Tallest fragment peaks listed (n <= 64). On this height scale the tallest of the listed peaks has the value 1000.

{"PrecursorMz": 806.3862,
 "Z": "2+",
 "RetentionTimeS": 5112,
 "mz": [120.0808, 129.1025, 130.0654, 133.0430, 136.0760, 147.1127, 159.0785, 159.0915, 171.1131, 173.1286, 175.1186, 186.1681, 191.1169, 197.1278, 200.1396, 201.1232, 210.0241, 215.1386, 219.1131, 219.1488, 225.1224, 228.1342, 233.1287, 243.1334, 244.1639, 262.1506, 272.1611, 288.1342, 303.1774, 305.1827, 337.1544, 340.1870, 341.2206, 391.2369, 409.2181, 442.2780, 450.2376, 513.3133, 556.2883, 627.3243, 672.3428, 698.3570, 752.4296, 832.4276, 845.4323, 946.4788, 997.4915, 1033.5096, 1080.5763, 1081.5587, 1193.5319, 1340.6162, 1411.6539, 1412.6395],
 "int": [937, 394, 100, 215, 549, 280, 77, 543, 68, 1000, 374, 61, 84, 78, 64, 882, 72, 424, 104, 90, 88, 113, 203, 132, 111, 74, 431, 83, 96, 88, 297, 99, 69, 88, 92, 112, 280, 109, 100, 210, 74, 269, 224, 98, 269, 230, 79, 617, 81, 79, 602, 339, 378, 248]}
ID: TVAFC[+57.0215]STFAAFFSR
Reliability: 99%
Modifications: carbamidomethylation on C5
Chemical formula: C75H106N18O20S
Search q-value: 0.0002
Precursor neutral mass: 1610.758 Da
Peak assignments: 120.0808 -> imm(F); 133.0430 -> imm(C(cam)); 171.1131 -> int. VA; 173.1286 -> a2; 175.1186 -> y1; 191.1169 -> int. AF-28; 201.1232 -> b2; 219.1131 -> int. AF; 244.1639 -> a3; 262.1506 -> y2; 272.1611 -> b3; 409.2181 -> y3; 556.2883 -> y4; 627.3243 -> y5; 698.3570 -> y6; 845.4323 -> y7; 946.4788 -> y8; 1033.5096 -> y9; 1193.5319 -> y10; 1340.6162 -> y11; 1411.6539 -> y12

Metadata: The sample was prepared from Dreissena polymorpha. The peptides come from proteins digested with trypsin. The peptides were measured on Q Exactive HF.